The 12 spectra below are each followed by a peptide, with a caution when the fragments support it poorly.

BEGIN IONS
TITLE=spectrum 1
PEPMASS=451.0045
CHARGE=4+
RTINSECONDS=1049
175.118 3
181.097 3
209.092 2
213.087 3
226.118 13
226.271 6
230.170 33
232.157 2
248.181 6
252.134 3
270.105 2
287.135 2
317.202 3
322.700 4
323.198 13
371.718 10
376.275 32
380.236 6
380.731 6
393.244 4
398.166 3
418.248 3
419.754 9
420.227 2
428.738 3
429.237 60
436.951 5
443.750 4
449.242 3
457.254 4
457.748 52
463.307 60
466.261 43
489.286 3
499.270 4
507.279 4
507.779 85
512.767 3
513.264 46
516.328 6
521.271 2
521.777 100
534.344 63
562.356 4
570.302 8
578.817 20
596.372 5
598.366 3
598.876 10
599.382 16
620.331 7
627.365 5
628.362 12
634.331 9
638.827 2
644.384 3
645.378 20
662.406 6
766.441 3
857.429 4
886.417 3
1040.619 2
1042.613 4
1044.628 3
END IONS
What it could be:
1. (tmt)-STARPN(deam)GQPQASK(tmt) | 98%
Modifications: a TMT 6/10/11-plex tag on the N-terminus, deamidation on N6 and a TMT 6/10/11-plex tag on K13
Backbone bonds with an ion: 11 of 12
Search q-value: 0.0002
Peak identities: 213.087 (PN(deam) internal); 226.118 (QP internal); 230.170 (tag ion); 232.157 (y_2++); 287.135 (QAS internal); 317.202 (b_1); 322.700 (y_4-H2O++); 323.198 (b_4++); 376.275 (y_1); 380.236 (y_5++); 398.166 (PN(deam)GQ internal); 418.248 (b_2); 420.227 (b_6-H2O++); 429.237 (b_6++); 457.748 (b_7++); 463.307 (y_2); 489.286 (b_3); 512.767 (b_8-H2O++); 513.264 (b_8-NH3++); 516.328 (y_3-H2O); 521.777 (b_8++); 534.344 (y_3); 570.302 (b_9++); 578.817 (y_9++); 628.362 (b_4-NH3); 634.331 (b_10++); 662.406 (y_4)

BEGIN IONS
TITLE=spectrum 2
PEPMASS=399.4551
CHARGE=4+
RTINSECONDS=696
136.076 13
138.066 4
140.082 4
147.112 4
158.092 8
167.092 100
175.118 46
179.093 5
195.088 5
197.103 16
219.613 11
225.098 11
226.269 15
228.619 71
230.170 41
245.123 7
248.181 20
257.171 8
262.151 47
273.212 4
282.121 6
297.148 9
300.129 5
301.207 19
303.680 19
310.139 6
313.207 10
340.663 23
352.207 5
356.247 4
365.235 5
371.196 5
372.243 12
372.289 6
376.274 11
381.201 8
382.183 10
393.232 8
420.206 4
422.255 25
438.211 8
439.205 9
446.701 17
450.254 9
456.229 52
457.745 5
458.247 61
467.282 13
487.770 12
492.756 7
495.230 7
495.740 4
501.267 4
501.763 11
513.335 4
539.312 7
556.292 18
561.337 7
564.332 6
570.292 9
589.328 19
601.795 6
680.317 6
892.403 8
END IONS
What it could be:
1. (tmt)-YGRPPDSHH(cam)SR | 90%
Modifications: a TMT 6/10/11-plex tag on the N-terminus and carbamidomethylation on H9
Backbone bonds with an ion: 9 of 10
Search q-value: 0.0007
Peak identities: 136.076 (imm Y); 158.092 (y_1-NH3); 175.118 (y_1); 197.103 (SH-CO internal); 219.613 (y_3-H2O++); 225.098 (SH internal); 228.619 (y_3++); 230.170 (tag ion); 245.123 (y_2-NH3); 262.151 (y_2); 282.121 (H(cam)S internal); 297.148 (y_4++); 303.680 (b_3++); 310.139 (PPD internal); 340.663 (y_5++); 352.207 (b_4++); 365.235 (a_1); 393.232 (b_1); 422.255 (a_2); 439.205 (y_3-NH3); 446.701 (y_7++); 450.254 (b_2); 456.229 (y_3); 458.247 (b_6++); 492.756 (b_7-H2O++); 495.230 (y_8++); 501.763 (b_7++); 570.292 (b_8++); 589.328 (b_3-NH3); 601.795 (y_10++); 680.317 (y_5); 892.403 (y_7)

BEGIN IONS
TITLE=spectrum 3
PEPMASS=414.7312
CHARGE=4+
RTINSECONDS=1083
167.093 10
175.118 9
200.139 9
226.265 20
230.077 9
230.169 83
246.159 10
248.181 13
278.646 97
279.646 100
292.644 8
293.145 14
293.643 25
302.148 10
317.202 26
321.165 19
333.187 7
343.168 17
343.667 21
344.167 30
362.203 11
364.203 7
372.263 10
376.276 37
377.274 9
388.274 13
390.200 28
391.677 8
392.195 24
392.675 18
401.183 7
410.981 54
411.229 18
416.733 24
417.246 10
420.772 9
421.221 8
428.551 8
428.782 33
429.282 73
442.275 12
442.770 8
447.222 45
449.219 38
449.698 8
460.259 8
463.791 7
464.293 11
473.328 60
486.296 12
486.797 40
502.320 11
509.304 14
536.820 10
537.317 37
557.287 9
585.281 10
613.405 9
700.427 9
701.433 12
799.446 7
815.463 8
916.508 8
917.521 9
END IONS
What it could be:
1. (tmt)-C(cam)GHTN(deam)NLRPK(tmt) | 95%
Modifications: a TMT 6/10/11-plex tag on the N-terminus, carbamidomethylation on C1, deamidation on N5 and a TMT 6/10/11-plex tag on K10
Backbone bonds with an ion: 7 of 9
Peak identities: 230.169 (tag ion); 292.644 (b_3++); 343.168 (b_4++); 362.203 (a_1); 376.276 (y_1); 390.200 (b_1); 391.677 (b_5-H2O++); 428.782 (y_5++); 447.222 (b_2); 473.328 (y_2); 486.296 (y_6++); 536.820 (y_7++)

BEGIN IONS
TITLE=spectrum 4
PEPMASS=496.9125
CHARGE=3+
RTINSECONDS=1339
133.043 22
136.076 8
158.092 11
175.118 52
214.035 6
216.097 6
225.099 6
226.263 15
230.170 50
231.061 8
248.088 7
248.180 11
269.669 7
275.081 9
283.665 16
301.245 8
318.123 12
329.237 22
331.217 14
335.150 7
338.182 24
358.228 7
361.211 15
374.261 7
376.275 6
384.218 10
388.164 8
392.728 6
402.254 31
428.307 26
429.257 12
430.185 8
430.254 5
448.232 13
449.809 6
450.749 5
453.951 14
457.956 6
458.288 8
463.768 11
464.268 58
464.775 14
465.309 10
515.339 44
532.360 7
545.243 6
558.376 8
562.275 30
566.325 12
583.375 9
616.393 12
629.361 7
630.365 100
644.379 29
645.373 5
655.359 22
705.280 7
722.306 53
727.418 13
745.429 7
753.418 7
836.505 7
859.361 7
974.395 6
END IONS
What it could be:
1. (tmt)-TALN(deam)HC(cam)NLC(cam)R | 99%
Modifications: a TMT 6/10/11-plex tag on the N-terminus, deamidation on N4, carbamidomethylation on C6 and carbamidomethylation on C9
Backbone bonds with an ion: 9 of 9
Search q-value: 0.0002
Peak identities: 133.043 (imm C(cam)); 158.092 (y_1-NH3); 175.118 (y_1); 230.170 (tag ion); 275.081 (C(cam)N internal); 318.123 (y_2-NH3); 331.217 (b_1); 335.150 (y_2); 374.261 (a_2); 384.218 (b_5++); 388.164 (C(cam)NL internal); 402.254 (b_2); 430.185 (y_6++); 448.232 (y_3); 515.339 (b_3); 545.243 (y_4-NH3); 562.275 (y_4); 630.365 (b_4); 705.280 (y_5-NH3); 722.306 (y_5); 859.361 (y_6); 974.395 (y_7)

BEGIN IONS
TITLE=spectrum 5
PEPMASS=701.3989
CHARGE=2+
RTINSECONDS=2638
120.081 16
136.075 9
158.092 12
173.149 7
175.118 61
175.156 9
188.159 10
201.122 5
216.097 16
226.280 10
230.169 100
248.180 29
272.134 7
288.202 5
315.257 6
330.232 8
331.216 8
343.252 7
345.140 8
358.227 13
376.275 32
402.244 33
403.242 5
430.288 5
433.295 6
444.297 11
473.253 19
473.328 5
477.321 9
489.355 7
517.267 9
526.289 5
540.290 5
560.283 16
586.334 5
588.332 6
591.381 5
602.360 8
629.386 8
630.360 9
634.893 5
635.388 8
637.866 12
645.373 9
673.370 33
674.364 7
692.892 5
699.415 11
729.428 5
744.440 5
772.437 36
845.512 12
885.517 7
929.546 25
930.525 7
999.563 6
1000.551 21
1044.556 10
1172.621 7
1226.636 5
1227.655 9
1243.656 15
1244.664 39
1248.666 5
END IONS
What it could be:
1. (tmt)-QDSLVIN(deam)LNR | 98%
Modifications: a TMT 6/10/11-plex tag on the N-terminus and deamidation on N7
Backbone bonds with an ion: 8 of 9
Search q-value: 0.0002
Peak identities: 158.092 (y_1-NH3); 175.118 (y_1); 230.169 (tag ion); 272.134 (y_2-NH3); 330.232 (a_1); 358.227 (b_1); 402.244 (y_3); 473.253 (b_2); 517.267 (y_4); 560.283 (b_3); 630.360 (y_5); 645.373 (a_4); 673.370 (b_4); 692.892 (precursor-NH3++); 729.428 (y_6); 744.440 (a_5); 772.437 (b_5); 885.517 (b_6); 929.546 (y_8); 1000.551 (b_7); 1044.556 (y_9); 1227.655 (b_9)

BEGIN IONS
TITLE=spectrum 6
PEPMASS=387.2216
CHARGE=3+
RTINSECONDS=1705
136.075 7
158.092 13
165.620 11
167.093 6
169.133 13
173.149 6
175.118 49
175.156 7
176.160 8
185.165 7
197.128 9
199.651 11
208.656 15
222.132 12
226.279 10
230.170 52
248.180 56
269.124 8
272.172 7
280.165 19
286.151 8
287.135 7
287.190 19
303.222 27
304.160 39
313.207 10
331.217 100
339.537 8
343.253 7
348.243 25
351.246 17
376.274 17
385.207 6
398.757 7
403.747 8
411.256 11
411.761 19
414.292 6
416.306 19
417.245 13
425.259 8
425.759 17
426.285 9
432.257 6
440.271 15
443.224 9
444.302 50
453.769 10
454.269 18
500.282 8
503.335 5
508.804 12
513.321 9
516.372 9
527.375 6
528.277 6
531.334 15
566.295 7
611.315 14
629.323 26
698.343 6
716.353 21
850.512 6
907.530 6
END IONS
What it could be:
1. (tmt)-TISET(-h2o)IER | 80%
2. (tmt)-TISE(-h2o)TIER | 5%
These differ only in where the modification sits.
Peak identities (top candidate): 158.092 (y_1-NH3); 169.133 (T(-h2o)I-CO internal); 175.118 (y_1); 197.128 (T(-h2o)I internal); 230.170 (tag ion); 286.151 (y_2-H2O); 287.135 (y_2-NH3); 303.222 (a_1); 304.160 (y_2); 331.217 (b_1); 416.306 (a_2); 417.245 (y_3); 426.285 (b_2-H2O); 444.302 (b_2); 500.282 (y_4); 503.335 (a_3); 513.321 (b_3-H2O); 531.334 (b_3); 611.315 (y_5-H2O); 629.323 (y_5); 698.343 (y_6-H2O); 716.353 (y_6)

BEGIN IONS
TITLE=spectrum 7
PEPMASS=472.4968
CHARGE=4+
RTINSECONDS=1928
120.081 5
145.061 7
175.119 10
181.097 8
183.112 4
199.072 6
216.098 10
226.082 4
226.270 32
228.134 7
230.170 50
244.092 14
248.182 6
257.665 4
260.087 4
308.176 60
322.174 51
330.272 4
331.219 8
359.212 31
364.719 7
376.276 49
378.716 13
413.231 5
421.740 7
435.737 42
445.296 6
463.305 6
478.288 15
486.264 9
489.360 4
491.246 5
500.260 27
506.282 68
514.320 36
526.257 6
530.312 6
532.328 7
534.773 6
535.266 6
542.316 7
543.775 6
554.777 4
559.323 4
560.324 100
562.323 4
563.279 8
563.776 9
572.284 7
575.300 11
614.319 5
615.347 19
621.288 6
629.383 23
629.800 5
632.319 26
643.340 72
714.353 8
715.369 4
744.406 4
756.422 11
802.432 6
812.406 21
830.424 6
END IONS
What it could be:
1. (tmt)-EFHLNESGDPS(-h2o)SK(tmt) | 60%
2. (tmt)-EFHLNESGDPSS(-h2o)K(tmt) | 25%
These differ only in where the modification sits.
Peak identities (top candidate): 120.081 (imm F); 145.061 (SG internal); 216.098 (NE-CO internal); 226.082 (NE-H2O internal); 228.134 (LN internal); 230.170 (tag ion); 244.092 (NE internal); 257.665 (y_3-H2O++); 260.087 (SGD internal); 322.174 (b_3++); 331.219 (a_1); 359.212 (b_1); 376.276 (y_1); 378.716 (b_4++); 435.737 (b_5++); 445.296 (y_2-H2O); 463.305 (y_2); 478.288 (a_2); 500.260 (b_6++); 506.282 (b_2); 514.320 (y_3-H2O); 532.328 (y_3); 534.773 (b_7-H2O++); 535.266 (b_7-NH3++); 543.775 (b_7++); 563.279 (b_8-H2O++); 563.776 (b_8-NH3++); 572.284 (b_8++); 615.347 (a_3); 621.288 (b_9-NH3++); 629.383 (y_4); 629.800 (b_9++); 643.340 (b_3); 744.406 (y_5); 756.422 (b_4)

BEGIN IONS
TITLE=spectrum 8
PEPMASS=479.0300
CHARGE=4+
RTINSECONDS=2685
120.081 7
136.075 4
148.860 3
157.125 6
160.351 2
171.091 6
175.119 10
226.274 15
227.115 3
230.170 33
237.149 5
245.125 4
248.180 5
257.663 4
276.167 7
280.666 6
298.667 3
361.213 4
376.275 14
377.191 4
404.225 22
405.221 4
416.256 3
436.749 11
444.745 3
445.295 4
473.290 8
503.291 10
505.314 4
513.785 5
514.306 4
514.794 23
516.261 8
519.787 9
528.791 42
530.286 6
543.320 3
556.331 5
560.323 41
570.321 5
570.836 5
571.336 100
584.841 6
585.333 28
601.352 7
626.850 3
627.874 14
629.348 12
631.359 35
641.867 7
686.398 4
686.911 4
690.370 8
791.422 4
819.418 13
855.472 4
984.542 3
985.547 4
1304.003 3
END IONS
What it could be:
1. (tmt)-WNVSRPSLLADS(-h2o)K(tmt) | 85%
2. (tmt)-WNVSRPSLLAD(-h2o)SK(tmt) | 5%
These differ only in where the modification sits.
Modifications: a TMT 6/10/11-plex tag on the N-terminus, dehydration on S12 and a TMT 6/10/11-plex tag on K13
Backbone bonds with an ion: 8 of 12
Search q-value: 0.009
Peak identities (top candidate): 230.170 (tag ion); 280.666 (y_3++); 376.275 (y_1); 436.749 (b_5++); 445.295 (y_2); 519.787 (b_7-H2O++); 528.791 (b_7++); 530.286 (b_2); 560.323 (y_3); 585.333 (b_8++); 631.359 (y_4); 855.472 (b_5-NH3)

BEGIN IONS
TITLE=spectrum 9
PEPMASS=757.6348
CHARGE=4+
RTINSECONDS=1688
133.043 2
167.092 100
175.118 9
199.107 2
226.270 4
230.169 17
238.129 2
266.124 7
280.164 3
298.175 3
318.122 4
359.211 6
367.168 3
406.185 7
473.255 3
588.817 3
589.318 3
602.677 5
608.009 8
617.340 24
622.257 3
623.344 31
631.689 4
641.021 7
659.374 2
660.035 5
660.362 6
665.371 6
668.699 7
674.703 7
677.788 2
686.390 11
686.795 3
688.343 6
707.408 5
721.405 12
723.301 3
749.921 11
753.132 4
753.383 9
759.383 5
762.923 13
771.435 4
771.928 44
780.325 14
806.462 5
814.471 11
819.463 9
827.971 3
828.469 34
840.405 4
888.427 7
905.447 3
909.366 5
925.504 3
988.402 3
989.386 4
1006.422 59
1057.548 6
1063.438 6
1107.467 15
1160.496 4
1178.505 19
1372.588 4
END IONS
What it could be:
1. (tmt)-ENSGAAEK(tmt)PVTIH(cam)ATPEGTSEAC(cam)R | 90%
Modifications: a TMT 6/10/11-plex tag on the N-terminus, a TMT 6/10/11-plex tag on K8, carbamidomethylation on H13 and carbamidomethylation on C23
Backbone bonds with an ion: 18 of 23
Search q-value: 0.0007
Peak identities: 133.043 (imm C(cam)); 175.118 (y_1); 199.107 (TP internal); 230.169 (tag ion); 238.129 (H(cam)A-CO internal); 266.124 (H(cam)A internal); 280.164 (PVT-H2O internal); 298.175 (PVT internal); 318.122 (y_2-NH3); 359.211 (b_1); 367.168 (H(cam)AT internal); 406.185 (y_3); 473.255 (b_2); 617.340 (b_13+++); 622.257 (y_5); 623.344 (b_8++); 641.021 (b_14+++); 674.703 (b_15+++); 677.788 (y_12-H2O++); 686.795 (y_12++); 688.343 (b_5); 721.405 (b_10++); 723.301 (y_6); 753.132 (precursor-H2O++++); 753.383 (precursor-NH3++++); 759.383 (b_6); 762.923 (b_11-H2O++); 771.928 (b_11++); 780.325 (y_7); 819.463 (b_12-H2O++); 828.469 (b_12++); 888.427 (b_7); 909.366 (y_8); 925.504 (b_13++); 988.402 (y_9-H2O); 989.386 (y_9-NH3); 1006.422 (y_9); 1107.467 (y_10); 1160.496 (y_11-H2O); 1178.505 (y_11); 1372.588 (y_12)

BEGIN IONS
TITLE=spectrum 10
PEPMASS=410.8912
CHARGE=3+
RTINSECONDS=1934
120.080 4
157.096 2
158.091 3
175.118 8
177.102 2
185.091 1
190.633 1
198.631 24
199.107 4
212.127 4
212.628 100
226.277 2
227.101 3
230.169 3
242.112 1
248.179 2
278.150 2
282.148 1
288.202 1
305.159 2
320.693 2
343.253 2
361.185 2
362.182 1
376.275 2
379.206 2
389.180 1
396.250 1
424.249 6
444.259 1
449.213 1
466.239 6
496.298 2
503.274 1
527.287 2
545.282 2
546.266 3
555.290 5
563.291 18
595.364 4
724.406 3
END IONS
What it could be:
1. (tmt)-H(cam)MLPSGFR | 90%
Modifications: a TMT 6/10/11-plex tag on the N-terminus and carbamidomethylation on H1
Backbone bonds with an ion: 6 of 7
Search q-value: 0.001
Peak identities: 120.080 (imm F); 157.096 (PS-CO internal); 158.091 (y_1-NH3); 175.118 (y_1); 185.091 (PS internal); 212.628 (b_1++); 230.169 (tag ion); 242.112 (PSG internal); 278.150 (b_2++); 282.148 (y_5++); 305.159 (y_2-NH3); 362.182 (y_3-NH3); 379.206 (y_3); 389.180 (PSGF internal); 396.250 (a_1); 424.249 (b_1); 449.213 (y_4-NH3); 466.239 (y_4); 545.282 (y_5-H2O); 546.266 (y_5-NH3); 555.290 (b_2); 563.291 (y_5)

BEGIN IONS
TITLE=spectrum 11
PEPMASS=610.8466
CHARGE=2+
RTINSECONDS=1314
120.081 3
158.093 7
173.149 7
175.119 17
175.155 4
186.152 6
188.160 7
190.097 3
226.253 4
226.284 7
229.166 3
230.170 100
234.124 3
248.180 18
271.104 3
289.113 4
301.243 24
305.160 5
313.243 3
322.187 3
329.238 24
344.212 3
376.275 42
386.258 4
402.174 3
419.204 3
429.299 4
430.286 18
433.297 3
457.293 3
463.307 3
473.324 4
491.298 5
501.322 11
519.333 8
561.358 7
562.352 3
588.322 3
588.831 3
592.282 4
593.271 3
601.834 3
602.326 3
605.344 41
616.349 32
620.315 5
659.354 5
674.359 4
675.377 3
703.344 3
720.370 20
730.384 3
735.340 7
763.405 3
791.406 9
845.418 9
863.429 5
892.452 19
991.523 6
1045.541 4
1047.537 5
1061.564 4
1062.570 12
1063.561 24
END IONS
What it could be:
1. (tmt)-VTAN(deam)NDK(tmt) | 99%
Modifications: a TMT 6/10/11-plex tag on the N-terminus, deamidation on N4 and a TMT 6/10/11-plex tag on K7
Backbone bonds with an ion: 6 of 6
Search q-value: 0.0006
Peak identities: 230.170 (tag ion); 301.243 (a_1); 329.238 (b_1); 376.275 (y_1); 430.286 (b_2); 473.324 (a_3); 491.298 (y_2); 501.322 (b_3); 588.322 (y_3-NH3); 605.344 (y_3); 616.349 (b_4); 703.344 (y_4-NH3); 720.370 (y_4); 730.384 (b_5); 791.406 (y_5); 845.418 (b_6); 892.452 (y_6)

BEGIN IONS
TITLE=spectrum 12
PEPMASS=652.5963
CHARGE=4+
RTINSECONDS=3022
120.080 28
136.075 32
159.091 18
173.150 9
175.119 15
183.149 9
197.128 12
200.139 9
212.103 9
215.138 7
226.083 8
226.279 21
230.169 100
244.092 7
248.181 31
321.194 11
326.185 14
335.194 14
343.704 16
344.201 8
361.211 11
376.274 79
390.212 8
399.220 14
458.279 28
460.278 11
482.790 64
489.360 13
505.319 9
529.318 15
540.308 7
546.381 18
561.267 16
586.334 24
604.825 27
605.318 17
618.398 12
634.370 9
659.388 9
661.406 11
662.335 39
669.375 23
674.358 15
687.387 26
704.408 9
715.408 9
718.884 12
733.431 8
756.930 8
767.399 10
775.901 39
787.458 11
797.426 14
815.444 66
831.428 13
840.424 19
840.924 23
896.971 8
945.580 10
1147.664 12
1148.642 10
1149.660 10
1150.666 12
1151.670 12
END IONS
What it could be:
1. (tmt)-K(succ)AGTQIENIDEDFRDGLK(tmt) | 90%
Modifications: a TMT 6/10/11-plex tag on the N-terminus, succinylation on K1 and a TMT 6/10/11-plex tag on K18
Backbone bonds with an ion: 16 of 17
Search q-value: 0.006
Peak identities: 120.080 (imm F); 226.083 (EN-H2O internal); 230.169 (tag ion); 244.092 (EN internal); 335.194 (b_4-H2O++); 344.201 (b_4++); 376.274 (y_1); 399.220 (b_5-H2O++); 458.279 (b_1); 482.790 (y_6++); 489.360 (y_2); 529.318 (b_2); 540.308 (y_7++); 546.381 (y_3); 586.334 (b_3); 604.825 (y_8++); 659.388 (a_4); 661.406 (y_4); 662.335 (y_9++); 669.375 (b_4-H2O); 687.387 (b_4); 718.884 (y_10++); 767.399 (y_11-NH3++); 775.901 (y_11++); 797.426 (b_5-H2O); 815.444 (b_5); 831.428 (y_12-H2O++); 840.424 (y_12++); 840.924 (y_12++ iso1); 896.971 (y_13++)

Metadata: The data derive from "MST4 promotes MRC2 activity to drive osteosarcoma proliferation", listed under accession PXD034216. The specimen is from Homo sapiens. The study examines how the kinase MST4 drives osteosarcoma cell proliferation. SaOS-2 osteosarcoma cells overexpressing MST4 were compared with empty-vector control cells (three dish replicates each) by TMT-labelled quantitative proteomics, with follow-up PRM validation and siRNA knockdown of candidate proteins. Conditions of this sample: strain: SaOS-2; material: osteosarcoma cells; tmt mix: MST4 overexpression and empty vector control, three replicates each. Enzymatic digestion was performed using trypsin. MS instrument: Orbitrap Fusion | fragmentation: HCD.